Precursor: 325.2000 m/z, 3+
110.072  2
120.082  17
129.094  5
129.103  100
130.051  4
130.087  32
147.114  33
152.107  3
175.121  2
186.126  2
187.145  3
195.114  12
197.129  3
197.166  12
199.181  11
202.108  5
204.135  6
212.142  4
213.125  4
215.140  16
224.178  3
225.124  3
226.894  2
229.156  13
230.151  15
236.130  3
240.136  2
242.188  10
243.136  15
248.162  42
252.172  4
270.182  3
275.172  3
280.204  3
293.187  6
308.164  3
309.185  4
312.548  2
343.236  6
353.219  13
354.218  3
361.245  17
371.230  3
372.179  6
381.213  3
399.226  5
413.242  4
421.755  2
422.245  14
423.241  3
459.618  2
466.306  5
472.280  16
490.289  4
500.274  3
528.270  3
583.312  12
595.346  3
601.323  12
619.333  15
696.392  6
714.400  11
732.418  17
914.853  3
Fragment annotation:
y1	147.114
y2	248.162
y3	361.245
y4	490.289
y5	619.333
y6	732.418
b2	242.188
y1-H2O	129.103
y1-NH3	130.087
y2-H2O	230.151
y3-H2O	343.236
y4-H2O	472.280
y5-H2O	601.323
y6-H2O	714.400
y7-H2O++	421.755
y7-NH3++	422.245
b2-H2O	224.178
b4-H2O	466.306
b5-H2O	595.346
int. LT-CO	187.145
int. LT-H2O	197.129
int. LT	215.140
int. LE-H2O	225.124
int. LE	243.136
int. KLE-H2O	353.219
int. KLE	371.230
int. LEE	372.179
int. KLEE	500.274
Peptide matches:
- LKLEELTK (confidence 90%)
Formula: C44H80N10O14 | Monoisotopic mass: 972.5855 Da | Mass error: -7.6 ppm | Intensity explained: 70% | Stretches of unproven order: L1-K2

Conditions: Organism: Homo sapiens. Peptides were generated by digestion with trypsin. The technique used to fragment the peptides was HCD.